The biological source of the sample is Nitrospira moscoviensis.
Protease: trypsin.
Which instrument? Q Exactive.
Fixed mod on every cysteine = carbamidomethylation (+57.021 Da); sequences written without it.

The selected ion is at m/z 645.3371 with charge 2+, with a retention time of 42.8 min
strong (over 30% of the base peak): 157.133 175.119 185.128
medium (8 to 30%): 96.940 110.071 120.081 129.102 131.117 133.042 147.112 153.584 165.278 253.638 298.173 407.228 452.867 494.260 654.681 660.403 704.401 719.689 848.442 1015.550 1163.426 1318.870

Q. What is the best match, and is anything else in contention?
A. AIEGAGSPLSPYK (very high)

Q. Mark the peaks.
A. a_2 = 157.133 | b_2 = 185.128 | y_1-H2O = 129.102 | y_4 = 494.260 | y_3 = 407.228 | y_6 = 704.401 | y_8 = 848.442 | internal SPL = 298.173 | y_1 = 147.112

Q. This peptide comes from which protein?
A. Mercuric transport protein periplasmic component (merP, A0A0K2GAJ4), residues 99 to 111.